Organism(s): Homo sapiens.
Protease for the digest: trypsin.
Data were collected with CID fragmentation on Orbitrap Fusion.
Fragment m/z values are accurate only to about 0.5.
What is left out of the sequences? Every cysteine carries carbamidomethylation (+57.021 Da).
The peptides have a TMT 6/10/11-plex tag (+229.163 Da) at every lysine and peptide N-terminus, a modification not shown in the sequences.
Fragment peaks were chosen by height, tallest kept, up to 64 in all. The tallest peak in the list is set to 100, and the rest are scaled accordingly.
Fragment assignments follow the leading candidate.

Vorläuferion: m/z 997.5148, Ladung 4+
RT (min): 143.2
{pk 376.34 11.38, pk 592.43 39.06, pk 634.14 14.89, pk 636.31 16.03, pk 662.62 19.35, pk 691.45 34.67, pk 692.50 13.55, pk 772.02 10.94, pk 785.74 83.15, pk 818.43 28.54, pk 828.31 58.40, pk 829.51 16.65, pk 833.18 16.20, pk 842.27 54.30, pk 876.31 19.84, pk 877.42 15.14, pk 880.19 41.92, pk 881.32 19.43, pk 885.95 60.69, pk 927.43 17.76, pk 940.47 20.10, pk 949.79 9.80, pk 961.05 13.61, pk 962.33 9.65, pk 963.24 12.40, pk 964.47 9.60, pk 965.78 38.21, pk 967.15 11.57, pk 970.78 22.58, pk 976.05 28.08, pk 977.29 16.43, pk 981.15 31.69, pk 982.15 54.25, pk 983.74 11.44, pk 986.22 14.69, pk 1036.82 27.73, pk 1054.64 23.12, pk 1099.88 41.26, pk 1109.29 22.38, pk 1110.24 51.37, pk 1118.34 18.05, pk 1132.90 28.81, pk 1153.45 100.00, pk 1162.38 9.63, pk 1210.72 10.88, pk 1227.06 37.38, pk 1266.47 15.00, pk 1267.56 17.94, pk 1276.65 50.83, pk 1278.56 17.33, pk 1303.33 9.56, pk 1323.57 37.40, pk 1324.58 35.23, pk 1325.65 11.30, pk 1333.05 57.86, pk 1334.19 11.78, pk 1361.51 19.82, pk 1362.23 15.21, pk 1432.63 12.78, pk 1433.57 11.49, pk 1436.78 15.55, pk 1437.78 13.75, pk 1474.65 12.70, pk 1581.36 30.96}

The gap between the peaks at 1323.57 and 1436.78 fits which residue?
The peaks are 113.21 apart, matching leucine or isoleucine (L/I) with residue mass 113.08.

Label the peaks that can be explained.
1153.45 y19(2+), 785.74 b11(2+), 828.31 y5, 1333.05 b21(2+), 842.27 b12(2+), 880.19 b5, 592.43 y3, 1323.57 y10, 1227.06 b19(2+), 1324.58 y10 isotope, 691.45 y4, 981.15 b6, 1054.64 b16(2+), 1109.29 y18(2+), 940.47 y15(2+), 1361.51 b22(2+), 881.32 b5 isotope, 927.43 y6, 1278.56 y21(2+), 636.31 b3, 1436.78 y11, 1266.47 y9, 1437.78 y11 isotope, 692.50 y4 isotope, 1432.63 b10, 1474.65 b24(2+), 963.24 b6-18, 1433.57 b10 isotope, 376.34 y1, 1162.38 b18(2+), 1303.33 b9

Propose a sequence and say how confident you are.
1) YQDEDTPPQEHISPQITNEVIGPELVHVSEK 0.99

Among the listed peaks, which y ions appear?
y1, y3, y4, y5, y6, y9, y10, y11, y15, y18, y19 and y21.